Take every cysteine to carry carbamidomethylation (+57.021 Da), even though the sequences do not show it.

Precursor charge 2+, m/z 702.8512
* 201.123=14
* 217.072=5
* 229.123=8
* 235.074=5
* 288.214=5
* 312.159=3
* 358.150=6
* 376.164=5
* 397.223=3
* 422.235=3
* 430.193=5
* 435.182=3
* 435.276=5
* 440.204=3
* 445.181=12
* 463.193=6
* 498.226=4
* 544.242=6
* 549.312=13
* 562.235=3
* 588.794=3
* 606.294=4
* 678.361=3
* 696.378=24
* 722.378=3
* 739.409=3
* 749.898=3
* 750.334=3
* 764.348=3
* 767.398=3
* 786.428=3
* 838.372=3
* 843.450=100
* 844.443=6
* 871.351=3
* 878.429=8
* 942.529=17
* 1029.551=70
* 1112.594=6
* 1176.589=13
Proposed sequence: DLM(ox)SVFFNFIR, 99%
PTMs: oxidation on M3
Elemental formula: C66H97N15O17S
Calculated mass: 1403.6908 Da
Precursor mass error: -2.1 ppm
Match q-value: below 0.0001
Observed mass: 1403.688 Da
Explained peaks:
* 201.123=14 = a(2)+
* 217.072=5 = none
* 229.123=8 = none
* 235.074=5 = internal M(ox)S
* 288.214=5 = none
* 312.159=3 = none
* 358.150=6 = b(3)-H2O+
* 376.164=5 = none
* 397.223=3 = none
* 422.235=3 = y(6)++
* 430.193=5 = none
* 435.182=3 = none
* 435.276=5 = y(3)+
* 440.204=3 = none
* 445.181=12 = b(4)-H2O+
* 463.193=6 = b(4)+
* 498.226=4 = none
* 544.242=6 = b(5)-H2O+
* 549.312=13 = y(4)+
* 562.235=3 = none
* 588.794=3 = y(9)++
* 606.294=4 = none
* 678.361=3 = none
* 696.378=24 = y(5)+
* 722.378=3 = none
* 739.409=3 = none
* 749.898=3 = none
* 750.334=3 = none
* 764.348=3 = none
* 767.398=3 = none
* 786.428=3 = none
* 838.372=3 = b(7)-H2O+
* 843.450=100 = y(6)+
* 844.443=6 = none
* 871.351=3 = none
* 878.429=8 = none
* 942.529=17 = y(7)+
* 1029.551=70 = y(8)+
* 1112.594=6 = y(9)-CH4SO+
* 1176.589=13 = y(9)+

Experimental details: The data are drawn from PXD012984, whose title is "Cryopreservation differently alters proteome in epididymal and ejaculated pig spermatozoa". Sample source (organism): Sus scrofa domesticus. The sample: material: spermatozoa. Protease for the digest: trypsin. MS used: TripleTOF 5600.